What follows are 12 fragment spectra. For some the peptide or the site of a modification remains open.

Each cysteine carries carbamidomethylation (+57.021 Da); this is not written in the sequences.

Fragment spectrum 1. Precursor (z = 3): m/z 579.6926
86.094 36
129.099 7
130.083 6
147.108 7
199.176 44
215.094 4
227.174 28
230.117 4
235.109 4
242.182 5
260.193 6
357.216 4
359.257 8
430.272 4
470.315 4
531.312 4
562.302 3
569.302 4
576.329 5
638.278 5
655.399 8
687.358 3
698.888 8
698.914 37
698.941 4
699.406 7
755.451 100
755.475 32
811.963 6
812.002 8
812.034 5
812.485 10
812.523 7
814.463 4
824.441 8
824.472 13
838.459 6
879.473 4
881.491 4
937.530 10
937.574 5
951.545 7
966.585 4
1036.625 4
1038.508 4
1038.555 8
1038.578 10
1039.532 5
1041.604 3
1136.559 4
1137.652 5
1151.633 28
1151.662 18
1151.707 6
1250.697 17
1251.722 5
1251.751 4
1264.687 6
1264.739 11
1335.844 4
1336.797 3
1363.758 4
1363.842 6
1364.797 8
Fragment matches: 86.094 immonium L/I, 227.174 b2, 260.193 y2, 655.399 y11++, 698.914 y12++, 755.451 y13++, 812.002 y14++
Suggested sequence: ILISLRPQELVDVIK isolated at M+1
Certainty: 45%
Runners-up: LIITGLAYFLLSKRK isolated at M+1 15%

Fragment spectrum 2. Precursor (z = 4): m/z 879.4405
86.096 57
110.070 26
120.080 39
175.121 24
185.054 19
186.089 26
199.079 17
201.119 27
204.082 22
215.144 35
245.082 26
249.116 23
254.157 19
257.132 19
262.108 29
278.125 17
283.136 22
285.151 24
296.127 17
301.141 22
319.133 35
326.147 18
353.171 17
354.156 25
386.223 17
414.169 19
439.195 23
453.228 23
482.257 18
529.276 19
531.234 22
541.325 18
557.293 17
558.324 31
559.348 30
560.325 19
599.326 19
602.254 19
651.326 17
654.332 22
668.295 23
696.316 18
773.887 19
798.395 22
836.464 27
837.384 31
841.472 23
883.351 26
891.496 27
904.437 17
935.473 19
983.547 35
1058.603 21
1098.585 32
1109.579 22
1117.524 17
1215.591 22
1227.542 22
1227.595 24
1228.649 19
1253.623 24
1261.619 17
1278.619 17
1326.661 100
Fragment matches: no ion series assigned
Suggested sequence: unidentified

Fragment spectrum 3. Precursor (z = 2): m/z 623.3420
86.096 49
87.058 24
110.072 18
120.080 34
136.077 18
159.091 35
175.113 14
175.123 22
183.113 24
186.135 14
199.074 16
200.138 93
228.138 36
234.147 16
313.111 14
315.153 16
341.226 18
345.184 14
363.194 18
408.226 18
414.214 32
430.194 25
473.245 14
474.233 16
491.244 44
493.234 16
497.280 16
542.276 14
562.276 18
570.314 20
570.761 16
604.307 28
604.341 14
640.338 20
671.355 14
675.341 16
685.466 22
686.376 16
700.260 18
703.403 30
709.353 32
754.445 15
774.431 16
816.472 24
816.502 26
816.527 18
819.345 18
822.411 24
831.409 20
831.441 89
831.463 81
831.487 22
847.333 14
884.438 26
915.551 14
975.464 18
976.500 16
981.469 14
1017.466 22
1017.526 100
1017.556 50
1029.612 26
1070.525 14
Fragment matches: 86.096 immonium L/I, 199.074 b2-H2O, 200.138 y2-H2O, 313.111 b3-H2O, 430.194 b4, 685.466 y7, 816.502 y8, 1029.612 y10
Suggested sequence: DTNVMLVALAAK
Certainty: 40%
Runners-up: none found

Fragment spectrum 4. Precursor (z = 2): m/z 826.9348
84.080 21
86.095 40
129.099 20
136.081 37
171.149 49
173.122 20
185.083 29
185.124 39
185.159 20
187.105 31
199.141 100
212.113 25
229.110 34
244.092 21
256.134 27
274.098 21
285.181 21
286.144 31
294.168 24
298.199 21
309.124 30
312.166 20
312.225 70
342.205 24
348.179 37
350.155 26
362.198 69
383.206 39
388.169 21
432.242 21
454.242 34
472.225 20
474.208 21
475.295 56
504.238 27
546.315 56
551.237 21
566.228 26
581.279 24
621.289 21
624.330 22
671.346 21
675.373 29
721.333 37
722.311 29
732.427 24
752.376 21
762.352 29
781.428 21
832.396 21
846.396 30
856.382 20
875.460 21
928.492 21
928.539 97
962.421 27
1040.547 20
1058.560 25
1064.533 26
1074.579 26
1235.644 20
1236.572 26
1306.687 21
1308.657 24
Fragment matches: no ion series assigned
Suggested sequence: no peptide assigned

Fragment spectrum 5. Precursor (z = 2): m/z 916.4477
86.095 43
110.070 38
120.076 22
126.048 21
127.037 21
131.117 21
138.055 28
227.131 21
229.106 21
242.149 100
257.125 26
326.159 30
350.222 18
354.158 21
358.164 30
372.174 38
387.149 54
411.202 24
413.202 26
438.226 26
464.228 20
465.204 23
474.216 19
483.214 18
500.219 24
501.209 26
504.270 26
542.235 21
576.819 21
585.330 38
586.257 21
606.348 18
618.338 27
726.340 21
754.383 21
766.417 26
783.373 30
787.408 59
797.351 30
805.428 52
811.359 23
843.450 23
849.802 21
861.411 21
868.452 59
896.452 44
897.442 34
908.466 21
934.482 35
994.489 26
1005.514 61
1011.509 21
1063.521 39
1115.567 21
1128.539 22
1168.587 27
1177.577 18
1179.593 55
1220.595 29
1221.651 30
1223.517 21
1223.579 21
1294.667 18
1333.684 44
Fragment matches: no ion series assigned
Suggested sequence: unidentified

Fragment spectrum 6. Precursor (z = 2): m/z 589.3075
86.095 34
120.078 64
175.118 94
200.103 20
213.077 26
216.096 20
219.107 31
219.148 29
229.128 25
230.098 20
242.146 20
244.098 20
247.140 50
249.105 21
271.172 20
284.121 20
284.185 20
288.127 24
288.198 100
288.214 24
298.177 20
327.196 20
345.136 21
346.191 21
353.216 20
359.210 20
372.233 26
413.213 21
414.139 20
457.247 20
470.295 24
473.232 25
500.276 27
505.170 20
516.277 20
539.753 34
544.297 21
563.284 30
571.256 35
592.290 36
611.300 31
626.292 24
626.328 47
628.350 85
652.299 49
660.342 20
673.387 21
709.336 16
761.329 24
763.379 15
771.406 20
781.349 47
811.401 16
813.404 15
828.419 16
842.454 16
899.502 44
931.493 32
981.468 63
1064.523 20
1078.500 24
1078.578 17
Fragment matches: no ion series assigned
Suggested sequence: no reliable match

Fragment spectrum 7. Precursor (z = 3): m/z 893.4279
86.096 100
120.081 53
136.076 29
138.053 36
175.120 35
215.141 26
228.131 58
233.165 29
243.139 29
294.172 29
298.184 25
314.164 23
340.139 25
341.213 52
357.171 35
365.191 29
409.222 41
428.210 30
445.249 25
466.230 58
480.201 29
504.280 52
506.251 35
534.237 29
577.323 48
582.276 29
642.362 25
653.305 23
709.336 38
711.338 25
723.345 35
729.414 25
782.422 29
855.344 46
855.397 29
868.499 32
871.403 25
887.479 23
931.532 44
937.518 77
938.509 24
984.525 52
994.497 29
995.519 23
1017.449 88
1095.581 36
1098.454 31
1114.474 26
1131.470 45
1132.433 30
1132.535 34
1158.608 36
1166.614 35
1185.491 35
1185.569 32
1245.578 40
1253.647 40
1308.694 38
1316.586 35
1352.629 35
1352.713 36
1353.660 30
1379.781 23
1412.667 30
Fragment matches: no ion series assigned
Suggested sequence: no peptide assigned

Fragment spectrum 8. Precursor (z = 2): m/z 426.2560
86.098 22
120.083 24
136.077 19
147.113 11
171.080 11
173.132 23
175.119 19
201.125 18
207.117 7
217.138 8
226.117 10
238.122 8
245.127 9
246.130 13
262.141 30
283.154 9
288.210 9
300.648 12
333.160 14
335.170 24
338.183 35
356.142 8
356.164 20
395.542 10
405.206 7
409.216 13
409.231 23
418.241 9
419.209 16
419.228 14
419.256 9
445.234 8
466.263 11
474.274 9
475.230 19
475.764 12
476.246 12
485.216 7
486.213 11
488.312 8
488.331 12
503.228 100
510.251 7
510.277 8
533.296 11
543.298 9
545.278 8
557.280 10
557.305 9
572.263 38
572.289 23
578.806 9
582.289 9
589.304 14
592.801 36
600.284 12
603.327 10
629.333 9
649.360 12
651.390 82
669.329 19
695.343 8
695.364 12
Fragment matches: no ion series assigned
Suggested sequence: unidentified

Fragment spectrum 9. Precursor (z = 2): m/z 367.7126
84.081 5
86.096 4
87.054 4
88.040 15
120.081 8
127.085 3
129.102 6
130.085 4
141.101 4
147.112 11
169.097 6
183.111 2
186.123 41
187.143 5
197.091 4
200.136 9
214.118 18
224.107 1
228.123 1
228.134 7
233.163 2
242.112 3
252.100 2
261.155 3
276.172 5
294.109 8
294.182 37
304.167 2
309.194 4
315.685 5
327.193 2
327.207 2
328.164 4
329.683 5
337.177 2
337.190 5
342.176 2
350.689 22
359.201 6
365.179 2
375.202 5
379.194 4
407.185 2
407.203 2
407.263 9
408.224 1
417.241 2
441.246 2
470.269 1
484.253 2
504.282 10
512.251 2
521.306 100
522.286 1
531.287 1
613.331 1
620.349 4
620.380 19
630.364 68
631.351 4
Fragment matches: 84.081 immonium K-NH3, 86.096 immonium L/I, 87.054 immonium N, 120.081 immonium F, 129.102 y1-H2O, 130.085 y1-NH3, 147.112 y1, 200.136 a2, 228.134 b2, 276.172 y2-H2O, 294.182 y2, 309.194 b3-H2O, 327.207 b3, 359.201 p-NH3++, 408.224 y4, 441.246 b5
Suggested sequence: INVGGFK
Certainty: 15%
Runners-up: LNVGGFK 15%

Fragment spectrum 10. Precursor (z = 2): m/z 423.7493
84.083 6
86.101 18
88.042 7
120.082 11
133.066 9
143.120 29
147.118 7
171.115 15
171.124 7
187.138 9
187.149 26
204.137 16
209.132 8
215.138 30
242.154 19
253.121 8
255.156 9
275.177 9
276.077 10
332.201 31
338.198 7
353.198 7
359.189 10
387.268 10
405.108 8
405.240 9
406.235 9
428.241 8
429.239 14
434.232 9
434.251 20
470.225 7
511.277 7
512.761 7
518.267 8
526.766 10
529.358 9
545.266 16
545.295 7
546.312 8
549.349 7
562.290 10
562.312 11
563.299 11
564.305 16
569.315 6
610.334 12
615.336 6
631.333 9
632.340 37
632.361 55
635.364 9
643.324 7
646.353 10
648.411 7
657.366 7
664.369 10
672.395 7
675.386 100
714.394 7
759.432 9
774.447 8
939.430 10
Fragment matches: no ion series assigned
Suggested sequence: none found

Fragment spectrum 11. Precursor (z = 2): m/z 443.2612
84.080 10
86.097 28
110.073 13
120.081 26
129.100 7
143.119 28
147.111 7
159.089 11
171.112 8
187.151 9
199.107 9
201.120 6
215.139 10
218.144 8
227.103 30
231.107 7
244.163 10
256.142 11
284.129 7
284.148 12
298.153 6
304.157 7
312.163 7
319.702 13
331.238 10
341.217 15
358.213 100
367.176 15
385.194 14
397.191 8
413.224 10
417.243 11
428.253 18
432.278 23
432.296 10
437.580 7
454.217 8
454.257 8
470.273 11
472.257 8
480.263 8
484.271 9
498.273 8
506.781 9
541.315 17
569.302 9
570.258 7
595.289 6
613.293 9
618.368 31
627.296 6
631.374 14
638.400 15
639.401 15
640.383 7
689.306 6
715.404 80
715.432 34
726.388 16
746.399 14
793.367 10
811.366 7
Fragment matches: 84.080 immonium K-NH3, 86.097 immonium L/I, 129.100 y1-H2O, 143.119 a2, 147.111 y1, 159.089 immonium W, 171.112 b2, 201.120 y2-NH3, 331.238 y3, 358.213 y6++, 432.278 y4, 569.302 internal-PWTLA, 618.368 y5, 715.404 y6
Suggested sequence: GLPWTLAK
Certainty: 75%
Runners-up: none found

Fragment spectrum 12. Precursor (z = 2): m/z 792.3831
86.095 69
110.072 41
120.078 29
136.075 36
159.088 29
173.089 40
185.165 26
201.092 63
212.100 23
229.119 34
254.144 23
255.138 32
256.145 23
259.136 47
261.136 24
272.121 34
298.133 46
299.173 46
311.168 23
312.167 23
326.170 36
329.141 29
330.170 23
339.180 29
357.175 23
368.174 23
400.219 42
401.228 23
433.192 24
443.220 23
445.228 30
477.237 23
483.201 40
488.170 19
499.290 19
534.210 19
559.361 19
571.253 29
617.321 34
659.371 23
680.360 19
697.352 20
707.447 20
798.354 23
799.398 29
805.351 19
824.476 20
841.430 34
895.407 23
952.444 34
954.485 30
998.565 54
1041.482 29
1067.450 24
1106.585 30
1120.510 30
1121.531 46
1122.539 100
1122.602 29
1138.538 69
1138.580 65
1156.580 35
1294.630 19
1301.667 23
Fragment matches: no ion series assigned
Suggested sequence: no reliable match

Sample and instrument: Sample source (organism): Homo sapiens. Enzyme used for proteolysis: trypsin. Which instrument? TripleTOF 5600.